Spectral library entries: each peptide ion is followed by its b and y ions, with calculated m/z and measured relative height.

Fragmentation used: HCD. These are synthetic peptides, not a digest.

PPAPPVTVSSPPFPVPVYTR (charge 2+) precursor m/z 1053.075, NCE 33
1) [175.119] 34 [y1]
2) [195.113] 31 [b2]
3) [266.150] 57 [b3]
4) [363.203] 64 [b4]
5) [439.230] 10 [y3]
6) [559.324] 15 [b6]
7) [635.351] 38 [y5]
8) [660.372] 13 [b7]
9) [759.440] 12 [b8]
10) [831.472] 21 [y7]
11) [871.977] 37 [y16 2+]
12) [920.504] 100 [y17 2+]
13) [933.504] 22 [b10]
14) [1004.549] 57 [y19 2+]
15) [1075.594] 26 [y9]
16) [1172.646] 80 [y10]
17) [1259.678] 11 [y11]
18) [1346.710] 35 [y12]
19) [1445.779] 16 [y13]
20) [1546.826] 21 [y14]
21) [1742.948] 23 [y16]
22) [1840.000] 13 [y17]

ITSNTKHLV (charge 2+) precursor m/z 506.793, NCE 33
1) [118.086] 6 [y1]
2) [215.139] 55 [b2]
3) [231.170] 23 [y2]
4) [356.211] 6 [y6 2+]
5) [368.229] 66 [y3]
6) [391.711] 16 [b7 2+]
7) [399.727] 31 [y7 2+]
8) [448.253] 11 [b8 2+]
9) [450.251] 61 [y8 2+]
10) [496.324] 13 [y4]
11) [597.372] 18 [y5]
12) [645.357] 6 [b6]
13) [711.415] 25 [y6]
14) [782.416] 39 [b7]
15) [798.447] 100 [y7]
16) [899.495] 73 [y8]

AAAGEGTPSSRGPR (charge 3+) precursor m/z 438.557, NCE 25
1) [143.081] 24 [b2]
2) [175.119] 1 [y1]
3) [214.119] 5 [b3]
4) [271.140] 1 [b4]
5) [272.172] 1 [y2]
6) [286.667] 1 [y5 2+]
7) [329.193] 1 [y3]
8) [330.183] 1 [y6 2+]
9) [378.709] 5 [y7 2+]
10) [400.183] 1 [b5]
11) [429.233] 2 [y8 2+]
12) [457.204] 1 [b6]
13) [457.744] 32 [y9 2+]
14) [485.294] 1 [y4]
15) [522.265] 17 [y10 2+]
16) [550.776] 73 [y11 2+]
17) [558.252] 1 [b7]
18) [572.326] 1 [y5]
19) [586.294] 100 [y12 2+]
20) [621.813] 9 [y13 2+]
21) [659.358] 1 [y6]
22) [756.411] 1 [y7]
23) [914.480] 1 [y9]

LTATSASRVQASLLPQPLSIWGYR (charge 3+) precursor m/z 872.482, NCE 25
1) [175.119] 3 [y1]
2) [215.139] 5 [b2]
3) [387.224] 2 [b4]
4) [395.204] 3 [y3]
5) [474.256] 1 [b5]
6) [496.272] 12 [y8 2+]
7) [508.280] 5 [b10 2+]
8) [543.799] 8 [b11 2+]
9) [545.293] 1 [b6]
10) [560.301] 1 [y9 2+]
11) [581.283] 6 [y4]
12) [587.315] 24 [b12 2+]
13) [608.827] 71 [y10 2+]
14) [632.325] 1 [b7]
15) [643.857] 16 [b13 2+]
16) [665.369] 12 [y11 2+]
17) [694.367] 3 [y5]
18) [700.399] 11 [b14 2+]
19) [748.925] 1 [b15 2+]
20) [781.399] 5 [y6]
21) [788.426] 2 [b8]
22) [812.954] 1 [b16 2+]
23) [887.495] 4 [b9]
24) [894.483] 2 [y7]
25) [918.023] 1 [b18 2+]
26) [991.536] 58 [y8]
27) [1015.553] 4 [b10]
28) [1036.076] 2 [y18 2+]
29) [1071.595] 3 [y19 2+]
30) [1086.590] 3 [b11]
31) [1115.111] 3 [y20 2+]
32) [1119.595] 4 [y9]
33) [1165.634] 2 [y21 2+]
34) [1173.622] 6 [b12]
35) [1201.153] 4 [y22 2+]
36) [1216.647] 100 [y10]
37) [1251.677] 1 [y23 2+]
38) [1286.706] 16 [b13]
39) [1329.731] 4 [y11]
40) [1399.790] 48 [b14]
41) [1529.848] 1 [y13]
42) [1624.902] 2 [b16]

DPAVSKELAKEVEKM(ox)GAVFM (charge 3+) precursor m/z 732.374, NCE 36
1) [150.058] 44 [y1]
2) [213.087] 39 [b2]
3) [284.124] 100 [b3]
4) [297.127] 68 [y2]
5) [383.193] 22 [b4]
6) [396.195] 1 [y3]
7) [470.225] 7 [b5]
8) [520.293] 2 [b10 2+]
9) [584.814] 4 [b11 2+]
10) [598.320] 3 [b6]
11) [634.348] 4 [b12 2+]
12) [727.362] 7 [b7]
13) [762.917] 6 [b14 2+]
14) [799.384] 4 [y7]
15) [836.435] 2 [b15 2+]
16) [840.446] 5 [b8]
17) [863.449] 2 [y15 2+]
18) [900.464] 4 [b17 2+]
19) [906.965] 3 [y16 2+]
20) [911.483] 6 [b9]
21) [949.998] 4 [b18 2+]
22) [992.018] 2 [y18 2+]
23) [1156.538] 1 [y10]
24) [1267.689] 2 [b12]

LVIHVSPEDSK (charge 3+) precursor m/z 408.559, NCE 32
1) [147.113] 31 [y1]
2) [213.160] 16 [b2]
3) [234.145] 71 [y2]
4) [288.137] 11 [y5 2+]
5) [349.172] 18 [y3]
6) [449.717] 100 [y8 2+]
7) [463.303] 12 [b4]
8) [478.214] 9 [y4]
9) [506.259] 28 [y9 2+]
10) [555.793] 22 [y10 2+]
11) [562.371] 6 [b5]
12) [575.267] 57 [y5]
13) [649.403] 7 [b6]
14) [662.299] 60 [y6]
15) [761.368] 57 [y7]
16) [898.427] 12 [y8]

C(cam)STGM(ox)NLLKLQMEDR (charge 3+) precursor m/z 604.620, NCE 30
1) [175.119] 38 [y1]
2) [248.070] 35 [b2]
3) [290.146] 20 [y2]
4) [349.118] 7 [b3]
5) [419.188] 5 [y3]
6) [460.237] 25 [y7 2+]
7) [516.779] 14 [y8 2+]
8) [550.229] 33 [y4]
9) [573.321] 7 [y9 2+]
10) [630.342] 25 [y10 2+]
11) [667.217] 6 [b6]
12) [678.288] 41 [y5]
13) [703.860] 15 [y11 2+]
14) [732.371] 56 [y12 2+]
15) [782.895] 100 [y13 2+]
16) [791.372] 67 [y6]
17) [826.411] 42 [y14 2+]
18) [893.386] 5 [b8]
19) [919.467] 45 [y7]
20) [1032.551] 30 [y8]

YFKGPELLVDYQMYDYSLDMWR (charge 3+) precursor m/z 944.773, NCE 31
1) [175.119] 50 [y1]
2) [311.139] 12 [b2]
3) [361.198] 24 [y2]
4) [418.221] 12 [b7 2+]
5) [439.234] 10 [b3]
6) [492.239] 80 [y3]
7) [496.255] 11 [b4]
8) [581.811] 18 [b10 2+]
9) [607.266] 48 [y4]
10) [720.350] 35 [y5]
11) [722.351] 20 [b6]
12) [807.382] 90 [y6]
13) [835.435] 46 [b7]
14) [948.519] 39 [b8]
15) [970.445] 95 [y7]
16) [1047.587] 27 [b9]
17) [1085.472] 100 [y8]
18) [1162.614] 44 [b10]
19) [1248.535] 91 [y9]
20) [1325.678] 9 [b11]
21) [1379.576] 49 [y10]

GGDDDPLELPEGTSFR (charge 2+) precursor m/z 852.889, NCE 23
1) [175.119] 1 [y1]
2) [230.077] 2 [b3]
3) [322.187] 1 [y2]
4) [345.104] 3 [b4]
5) [409.219] 3 [y3]
6) [460.131] 15 [b5]
7) [510.267] 1 [y4]
8) [557.184] 1 [b6]
9) [567.289] 5 [y5]
10) [623.327] 34 [y11 2+]
11) [670.268] 10 [b7]
12) [680.841] 5 [y12 2+]
13) [696.331] 2 [y6]
14) [738.354] 1 [y13 2+]
15) [793.384] 100 [y7]
16) [799.310] 29 [b8]
17) [824.378] 1 [y15 2+]
18) [906.468] 45 [y8]
19) [912.395] 46 [b9]
20) [1009.447] 1 [b10]
21) [1035.510] 16 [y9]
22) [1138.490] 2 [b11]
23) [1148.595] 5 [y10]
24) [1245.647] 23 [y11]
25) [1296.559] 1 [b13]
26) [1360.674] 2 [y12]
27) [1383.591] 1 [b14]
28) [1530.659] 1 [b15]

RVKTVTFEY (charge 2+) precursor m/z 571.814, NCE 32
1) [182.081] 92 [y1]
2) [243.163] 2 [b4 2+]
3) [256.177] 13 [b2]
4) [311.124] 23 [y2]
5) [343.221] 22 [b6 2+]
6) [384.272] 19 [b3]
7) [416.756] 48 [b7 2+]
8) [458.192] 10 [y3]
9) [481.277] 55 [b8 2+]
10) [485.319] 19 [b4]
11) [584.388] 73 [b5]
12) [685.436] 81 [b6]
13) [832.504] 100 [b7]
14) [961.547] 91 [b8]

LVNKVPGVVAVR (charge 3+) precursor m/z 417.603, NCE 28
1) [173.116] 1 [y3 2+]
2) [175.119] 7 [y1]
3) [213.160] 11 [b2]
4) [222.650] 6 [y4 2+]
5) [272.184] 1 [y5 2+]
6) [274.187] 8 [y2]
7) [327.203] 3 [b3]
8) [345.224] 38 [y3]
9) [349.221] 19 [y7 2+]
10) [354.724] 2 [b7 2+]
11) [398.756] 1 [y8 2+]
12) [404.258] 1 [b8 2+]
13) [444.293] 42 [y4]
14) [455.298] 5 [b4]
15) [462.803] 2 [y9 2+]
16) [519.825] 7 [y10 2+]
17) [543.361] 5 [y5]
18) [554.366] 13 [b5]
19) [569.359] 4 [y11 2+]
20) [600.383] 13 [y6]
21) [697.436] 100 [y7]
22) [708.440] 13 [b7]
23) [796.504] 13 [y8]
24) [807.509] 8 [b8]
25) [924.599] 1 [y9]

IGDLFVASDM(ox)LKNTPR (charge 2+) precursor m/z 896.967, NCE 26
1) [175.119] 5 [y1]
2) [272.172] 17 [y2]
3) [286.140] 33 [b3]
4) [373.219] 9 [y3]
5) [399.224] 8 [b4]
6) [487.262] 17 [y4]
7) [546.292] 28 [b5]
8) [615.357] 14 [y5]
9) [624.324] 21 [y11 2+]
10) [645.361] 22 [b6]
11) [697.858] 21 [y12 2+]
12) [716.398] 8 [b7]
13) [754.401] 44 [y13 2+]
14) [811.914] 24 [y14 2+]
15) [840.425] 17 [y15 2+]
16) [990.504] 21 [y8]
17) [1077.536] 57 [y9]
18) [1148.573] 100 [y10]
19) [1178.576] 6 [b11]
20) [1247.641] 52 [y11]
21) [1394.710] 9 [y12]